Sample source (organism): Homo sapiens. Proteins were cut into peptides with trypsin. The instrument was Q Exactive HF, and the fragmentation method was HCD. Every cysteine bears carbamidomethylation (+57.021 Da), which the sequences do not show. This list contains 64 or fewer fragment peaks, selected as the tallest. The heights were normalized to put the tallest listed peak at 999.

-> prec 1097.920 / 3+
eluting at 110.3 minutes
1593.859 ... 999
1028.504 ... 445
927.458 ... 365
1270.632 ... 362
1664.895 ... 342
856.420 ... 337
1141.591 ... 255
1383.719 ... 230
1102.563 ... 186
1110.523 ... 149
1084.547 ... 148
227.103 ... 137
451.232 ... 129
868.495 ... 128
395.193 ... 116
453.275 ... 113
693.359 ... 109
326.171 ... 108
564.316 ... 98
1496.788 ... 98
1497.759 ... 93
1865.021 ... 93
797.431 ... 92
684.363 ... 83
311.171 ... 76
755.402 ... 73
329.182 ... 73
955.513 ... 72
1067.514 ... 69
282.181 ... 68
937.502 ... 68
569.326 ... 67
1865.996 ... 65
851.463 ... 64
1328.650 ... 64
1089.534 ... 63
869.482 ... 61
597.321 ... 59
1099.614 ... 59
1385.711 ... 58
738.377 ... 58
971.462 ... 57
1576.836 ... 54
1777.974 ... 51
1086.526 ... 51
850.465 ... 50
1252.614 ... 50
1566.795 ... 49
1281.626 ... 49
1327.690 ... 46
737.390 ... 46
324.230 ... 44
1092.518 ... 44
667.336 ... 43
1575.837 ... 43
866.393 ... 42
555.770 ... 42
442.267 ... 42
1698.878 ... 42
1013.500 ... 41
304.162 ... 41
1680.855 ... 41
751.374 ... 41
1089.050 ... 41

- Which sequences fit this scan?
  {"AASVINQALSM(ox)PEVSIAPLLELTAYEIFER": "99%"}

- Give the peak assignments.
  int(PE) (227.103), int(IAP) (282.181), y2 (304.162), b4-H2O (311.171), int(PLL) (324.230), int(PEV) (326.171), b4 (329.182), b5 (442.267), y3 (451.232), y4 (564.316), int(PEVSIA) (597.321), b7-NH3 (667.336), b7 (684.363), y5 (693.359), b8-H2O (737.390), b8-NH3 (738.377), b8 (755.402), y13++ (797.431), b9-NH3 (851.463), y6 (856.420), b9 (868.495), y7 (927.458), b10-H2O (937.502), b10 (955.513), y8 (1028.504), b11-H2O (1084.547), b11 (1102.563), y9 (1141.591), y10-H2O (1252.614), y10 (1270.632), b13 (1328.650), y11 (1383.719), y12 (1496.788), y13-H2O (1575.837), y13-NH3 (1576.836), y13 (1593.859), y14 (1664.895), b17-H2O (1680.855), b17 (1698.878), y15 (1777.974), y16 (1865.021)

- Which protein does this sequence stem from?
  Nucleolar complex protein 4 homolog (NOC4L, Q9BVI4), residues 452 to 481.